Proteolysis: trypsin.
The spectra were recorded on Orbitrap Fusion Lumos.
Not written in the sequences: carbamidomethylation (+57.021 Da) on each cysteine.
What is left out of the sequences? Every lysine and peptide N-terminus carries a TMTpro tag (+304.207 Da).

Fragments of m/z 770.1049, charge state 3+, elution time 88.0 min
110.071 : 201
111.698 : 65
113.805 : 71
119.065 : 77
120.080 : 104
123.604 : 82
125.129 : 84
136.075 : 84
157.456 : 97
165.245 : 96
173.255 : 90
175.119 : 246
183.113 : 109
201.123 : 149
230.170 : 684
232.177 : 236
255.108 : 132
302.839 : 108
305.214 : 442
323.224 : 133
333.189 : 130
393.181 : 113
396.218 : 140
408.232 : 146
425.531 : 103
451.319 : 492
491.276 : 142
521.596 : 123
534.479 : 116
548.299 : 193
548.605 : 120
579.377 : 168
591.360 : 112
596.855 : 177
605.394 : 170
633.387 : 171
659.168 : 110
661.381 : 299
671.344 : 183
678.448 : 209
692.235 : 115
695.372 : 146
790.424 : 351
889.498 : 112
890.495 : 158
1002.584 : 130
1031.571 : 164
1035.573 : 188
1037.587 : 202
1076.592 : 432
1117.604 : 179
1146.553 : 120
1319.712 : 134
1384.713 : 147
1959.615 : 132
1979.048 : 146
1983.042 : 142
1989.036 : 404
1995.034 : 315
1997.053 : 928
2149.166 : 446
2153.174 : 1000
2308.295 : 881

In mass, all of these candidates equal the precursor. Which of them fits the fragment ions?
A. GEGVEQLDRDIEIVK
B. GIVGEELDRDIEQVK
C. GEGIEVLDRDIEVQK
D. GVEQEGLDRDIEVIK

Answer: C (GEGIEVLDRDIEVQK).

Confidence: high, 99%
Fragment ions: 2308.295 parent; 451.319 y1; 305.214 cleaved tag; 790.424 b5; 661.381 b4; 678.448 y3; 548.299 b3; 1117.604 b8; 633.387 a4; 579.377 y2; 491.276 b2; 1002.584 b7; 889.498 b6